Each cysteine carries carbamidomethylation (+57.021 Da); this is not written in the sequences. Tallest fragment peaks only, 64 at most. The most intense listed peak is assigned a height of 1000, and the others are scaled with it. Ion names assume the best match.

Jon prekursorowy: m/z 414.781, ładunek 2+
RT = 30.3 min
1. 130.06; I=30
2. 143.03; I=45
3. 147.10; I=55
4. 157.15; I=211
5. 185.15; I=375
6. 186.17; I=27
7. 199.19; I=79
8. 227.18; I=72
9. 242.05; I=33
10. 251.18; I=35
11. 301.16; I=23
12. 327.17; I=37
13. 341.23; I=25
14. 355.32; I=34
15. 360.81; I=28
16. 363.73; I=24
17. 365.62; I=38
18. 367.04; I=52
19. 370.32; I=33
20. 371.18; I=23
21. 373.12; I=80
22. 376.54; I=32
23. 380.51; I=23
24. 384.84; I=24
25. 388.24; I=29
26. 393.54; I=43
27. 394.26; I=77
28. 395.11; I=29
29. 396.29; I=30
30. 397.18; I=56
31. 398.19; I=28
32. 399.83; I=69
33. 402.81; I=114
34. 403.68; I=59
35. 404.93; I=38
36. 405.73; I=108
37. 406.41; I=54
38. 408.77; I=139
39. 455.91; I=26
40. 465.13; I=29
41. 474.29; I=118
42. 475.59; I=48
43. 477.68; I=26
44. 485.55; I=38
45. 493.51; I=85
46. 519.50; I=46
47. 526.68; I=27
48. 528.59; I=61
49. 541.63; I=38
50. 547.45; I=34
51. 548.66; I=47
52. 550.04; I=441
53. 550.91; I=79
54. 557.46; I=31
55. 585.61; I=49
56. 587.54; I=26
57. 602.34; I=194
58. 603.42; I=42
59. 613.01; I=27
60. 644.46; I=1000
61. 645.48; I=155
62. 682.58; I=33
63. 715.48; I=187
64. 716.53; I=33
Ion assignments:
147.10: y1
373.12: y3
474.29: y4
644.46: y6
715.48: y7
185.15: b2
130.06: y1-NH3
157.15: a2
405.73: parent-H2O++
645.48: y6 isotope
716.53: y7 isotope
ID: LAGITIIK
P(correct): 99%
Modified residues: none
Molecular formula: C39H73N9O10
Theoretical neutral mass: 827.5480 Da
Matched intensity: 45%
Organism: Trypanosoma brucei

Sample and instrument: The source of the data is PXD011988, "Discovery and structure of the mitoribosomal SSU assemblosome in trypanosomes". In terms of species, the sample is from Trypanosoma brucei brucei TREU927. Sample conditions: strain: TREU927; material: affinity-purified mitoribosomal small subunit assembly intermediate. Digestion: trypsin. MS instrument: LTQ Orbitrap Elite. Fragments were measured at unit resolution, so match them within 0.5 m/z.